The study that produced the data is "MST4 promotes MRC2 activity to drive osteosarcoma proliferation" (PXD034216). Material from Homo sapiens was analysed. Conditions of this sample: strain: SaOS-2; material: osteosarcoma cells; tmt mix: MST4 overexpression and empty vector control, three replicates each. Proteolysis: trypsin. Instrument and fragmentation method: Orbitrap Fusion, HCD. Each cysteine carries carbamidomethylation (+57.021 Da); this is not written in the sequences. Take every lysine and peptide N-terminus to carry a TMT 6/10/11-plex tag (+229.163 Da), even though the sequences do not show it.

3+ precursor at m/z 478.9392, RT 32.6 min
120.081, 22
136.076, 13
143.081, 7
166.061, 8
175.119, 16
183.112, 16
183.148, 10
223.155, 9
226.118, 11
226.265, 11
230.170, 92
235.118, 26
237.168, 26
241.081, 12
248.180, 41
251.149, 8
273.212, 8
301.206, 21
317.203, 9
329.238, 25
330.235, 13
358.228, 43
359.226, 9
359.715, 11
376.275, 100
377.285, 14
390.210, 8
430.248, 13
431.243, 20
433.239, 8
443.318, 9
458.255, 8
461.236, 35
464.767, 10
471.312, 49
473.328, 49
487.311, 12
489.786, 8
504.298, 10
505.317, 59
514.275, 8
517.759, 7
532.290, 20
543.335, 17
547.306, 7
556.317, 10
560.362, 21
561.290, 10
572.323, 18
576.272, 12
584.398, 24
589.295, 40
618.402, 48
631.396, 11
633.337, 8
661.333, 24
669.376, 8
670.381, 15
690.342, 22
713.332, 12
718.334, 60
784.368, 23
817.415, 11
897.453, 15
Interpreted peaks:
* 376.275 = y1
* 505.317 = y2
* 618.402 = y3
* 301.206 = b1
* 461.236 = b2
* 589.295 = b3
* 718.334 = b4
* 487.311 = y2-H2O
* 273.212 = a1
* 433.239 = a2
* 690.342 = a4
* 230.170 = cleaved tag
Hits: {"ACQEVLEK": 0.99}
Formula: C56[13C]8H109N13[15N]2O19S
Theoretical neutral mass: 1433.7954 Da
Precursor error: +0.3 ppm
Bond coverage: 7 of 7
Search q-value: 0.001
From protein: Phosphatidylinositol 4-kinase beta (PI4KB, Q9UBF8)
Residues: 51-58
Precursor neutral mass: 1433.796 Da
Residues the ladder does not order: none